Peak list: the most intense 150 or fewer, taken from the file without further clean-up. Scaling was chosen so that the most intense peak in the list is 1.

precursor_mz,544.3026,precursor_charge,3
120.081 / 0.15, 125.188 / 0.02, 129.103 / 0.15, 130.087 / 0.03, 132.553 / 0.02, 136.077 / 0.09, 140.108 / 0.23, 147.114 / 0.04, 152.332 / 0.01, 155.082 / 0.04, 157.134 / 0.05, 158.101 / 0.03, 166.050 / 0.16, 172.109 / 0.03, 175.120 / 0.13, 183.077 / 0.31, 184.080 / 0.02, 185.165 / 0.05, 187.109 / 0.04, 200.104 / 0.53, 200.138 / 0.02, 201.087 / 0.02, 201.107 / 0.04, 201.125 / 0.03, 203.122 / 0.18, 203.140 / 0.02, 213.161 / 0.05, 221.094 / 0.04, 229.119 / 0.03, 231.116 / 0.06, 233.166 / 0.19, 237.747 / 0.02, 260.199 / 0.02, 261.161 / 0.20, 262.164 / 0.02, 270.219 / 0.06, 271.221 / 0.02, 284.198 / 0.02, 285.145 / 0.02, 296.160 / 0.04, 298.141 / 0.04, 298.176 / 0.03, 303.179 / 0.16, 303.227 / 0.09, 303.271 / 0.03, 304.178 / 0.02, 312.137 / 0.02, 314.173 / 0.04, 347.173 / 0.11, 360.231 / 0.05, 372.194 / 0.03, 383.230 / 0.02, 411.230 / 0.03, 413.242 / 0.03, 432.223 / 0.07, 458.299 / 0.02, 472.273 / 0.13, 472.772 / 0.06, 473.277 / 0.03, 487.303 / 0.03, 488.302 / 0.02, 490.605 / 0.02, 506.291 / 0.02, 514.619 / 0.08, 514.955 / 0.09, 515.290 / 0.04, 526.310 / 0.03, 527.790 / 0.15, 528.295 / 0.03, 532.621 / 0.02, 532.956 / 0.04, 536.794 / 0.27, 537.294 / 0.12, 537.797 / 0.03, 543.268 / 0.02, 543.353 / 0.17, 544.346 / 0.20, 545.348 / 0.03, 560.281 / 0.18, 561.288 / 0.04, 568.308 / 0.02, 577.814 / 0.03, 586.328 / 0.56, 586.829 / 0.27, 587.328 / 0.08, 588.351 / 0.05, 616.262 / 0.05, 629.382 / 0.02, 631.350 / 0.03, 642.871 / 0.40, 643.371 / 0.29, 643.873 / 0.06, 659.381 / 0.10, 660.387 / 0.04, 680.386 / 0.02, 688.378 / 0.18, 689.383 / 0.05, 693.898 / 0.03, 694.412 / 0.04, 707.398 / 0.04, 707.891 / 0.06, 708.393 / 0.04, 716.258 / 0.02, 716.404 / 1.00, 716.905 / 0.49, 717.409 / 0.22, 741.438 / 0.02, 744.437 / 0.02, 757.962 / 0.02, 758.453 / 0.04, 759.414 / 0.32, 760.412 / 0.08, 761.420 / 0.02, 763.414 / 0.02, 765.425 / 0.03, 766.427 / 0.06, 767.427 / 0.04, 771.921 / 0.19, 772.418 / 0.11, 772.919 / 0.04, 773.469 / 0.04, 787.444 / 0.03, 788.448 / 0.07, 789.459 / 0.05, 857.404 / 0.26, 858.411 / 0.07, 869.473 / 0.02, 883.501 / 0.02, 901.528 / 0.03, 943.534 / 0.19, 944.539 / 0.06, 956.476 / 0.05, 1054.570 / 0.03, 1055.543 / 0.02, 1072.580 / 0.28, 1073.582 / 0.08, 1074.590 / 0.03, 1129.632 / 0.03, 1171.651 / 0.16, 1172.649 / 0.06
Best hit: AQFLVEK[+56.0262]AKQEQR
Certainty: 0.90
Mods: propionylation on K7; Formula: C72H119N21O22; Mass error: +1.3 ppm; Intensity explained: 67%; Bonds covered: 10 of 12; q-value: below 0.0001; Source protein: Prohibitin-2 (PHB2, Q99623); Measured neutral mass: 1629.886 Da; Stretches of unproven order: A1-Q2, E6-K7
Matched peaks: 120.08 is immonium F, 172.11 is a2, 175.12 is y1, 183.08 is b2-NH3, 184.08 is b2-NH3 iso1, 185.17 is internal-LV-CO, 200.10 is b2, 201.11 is b2 iso1, 201.13 is internal-VE-CO, 213.16 is internal-LV, 229.12 is internal-VE, 233.17 is internal-FL-CO, 261.16 is internal-FL, 262.16 is internal-FL iso1, 296.16 is internal-EK[+56.0262]-H2O, 303.18 is y2, 314.17 is internal-EK[+56.0262], 347.17 is b3, 360.23 is internal-FLV, 413.24 is internal-VEK[+56.0262], 432.22 is y3, 472.27 is b8++, 472.77 is b8++ iso1, 473.28 is b8++ iso2, 527.79 is y8-H2O++, 528.30 is y8-H2O++ iso1, 536.79 is y8++, 537.29 is y8++ iso1, 537.80 is y8++ iso2, 560.28 is y4, 561.29 is y4 iso1, 577.81 is y9-NH3++, 586.33 is y9++, 586.83 is y9++ iso1, 587.33 is y9++ iso2, 642.87 is y10++, 643.37 is y10++ iso1, 643.87 is y10++ iso2, 707.40 is y11-H2O++, 707.89 is y11-NH3++, 708.39 is y11-NH3++ iso1, 716.40 is y11++, 716.91 is y11++ iso1, 717.41 is y11++ iso2, 759.41 is y6, 760.41 is y6 iso1, 761.42 is y6 iso2, 771.92 is y12-NH3++, 772.42 is y12-NH3++ iso1, 772.92 is y12-NH3++ iso2, 943.53 is b8, 944.54 is b8 iso1, 1054.57 is y8-H2O, 1072.58 is y8, 1073.58 is y8 iso1, 1074.59 is y8 iso2, 1171.65 is y9, 1172.65 is y9 iso1

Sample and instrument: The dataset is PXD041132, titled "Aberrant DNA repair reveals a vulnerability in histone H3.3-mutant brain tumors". Derived from Homo sapiens. Conditions of this sample: strain: U2OS; material: cells (histone gel bands from total extract). The protein sample was treated with trypsin for digestion. Setup: Q Exactive HF, HCD.